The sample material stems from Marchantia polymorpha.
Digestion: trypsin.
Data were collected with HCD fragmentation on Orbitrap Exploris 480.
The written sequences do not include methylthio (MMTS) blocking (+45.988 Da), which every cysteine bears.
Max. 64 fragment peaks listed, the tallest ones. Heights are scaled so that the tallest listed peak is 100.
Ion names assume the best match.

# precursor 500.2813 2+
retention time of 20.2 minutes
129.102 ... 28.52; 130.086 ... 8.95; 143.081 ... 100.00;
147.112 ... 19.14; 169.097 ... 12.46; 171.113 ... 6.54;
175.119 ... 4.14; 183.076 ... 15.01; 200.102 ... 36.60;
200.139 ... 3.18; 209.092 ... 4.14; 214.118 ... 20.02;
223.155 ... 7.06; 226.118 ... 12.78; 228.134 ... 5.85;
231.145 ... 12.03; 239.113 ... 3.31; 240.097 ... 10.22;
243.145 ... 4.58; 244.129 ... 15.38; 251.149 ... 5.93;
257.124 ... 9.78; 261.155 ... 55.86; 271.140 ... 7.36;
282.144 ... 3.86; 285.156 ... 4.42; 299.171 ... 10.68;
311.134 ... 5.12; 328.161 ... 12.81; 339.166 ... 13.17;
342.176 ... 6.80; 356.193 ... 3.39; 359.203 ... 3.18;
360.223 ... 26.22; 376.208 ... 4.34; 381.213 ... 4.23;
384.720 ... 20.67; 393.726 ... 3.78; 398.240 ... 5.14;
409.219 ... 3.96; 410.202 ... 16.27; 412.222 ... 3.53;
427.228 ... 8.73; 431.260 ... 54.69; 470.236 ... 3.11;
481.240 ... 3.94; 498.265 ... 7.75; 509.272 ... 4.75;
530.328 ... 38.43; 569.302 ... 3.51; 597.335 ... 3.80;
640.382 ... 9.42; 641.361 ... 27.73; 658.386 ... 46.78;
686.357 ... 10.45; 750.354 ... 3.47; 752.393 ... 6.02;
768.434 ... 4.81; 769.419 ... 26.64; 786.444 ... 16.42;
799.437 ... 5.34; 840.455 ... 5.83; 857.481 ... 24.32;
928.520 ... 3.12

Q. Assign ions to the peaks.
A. [(147.112, "y1 +K"), (261.155, "y2 +N"), (360.223, "y3 +V"), (431.260, "y4 +A"), (530.328, "y5 +V"), (658.386, "y6 +Q"), (786.444, "y7 +Q"), (393.726, "y7^2"), (857.481, "y8 +A"), (928.520, "y9 +A"), (143.081, "b2 +AA"), (214.118, "b3 +A"), (342.176, "b4 +Q"), (470.236, "b5 +Q"), (569.302, "b6 +V"), (129.102, "y1-18"), (130.086, "y1-17"), (243.145, "y2-18"), (244.129, "y2-17"), (641.361, "y6-17"), (769.419, "y7-17"), (840.455, "y8-17"), (171.113, "int(VA)"), (200.102, "int(AQ)"), (200.139, "int(QV-28)"), (228.134, "int(QV)"), (257.124, "int(QQ)"), (271.140, "int(AAQ)"), (285.156, "int(AVN)"), (299.171, "int(QVA)"), (328.161, "int(AQQ)"), (356.193, "int(QQV)"), (398.240, "int(QVAV)"), (427.228, "int(AQQV)")]

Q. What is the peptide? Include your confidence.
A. AAAQQVAVNK, 99%

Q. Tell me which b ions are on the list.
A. b2, b3, b4, b5 and b6.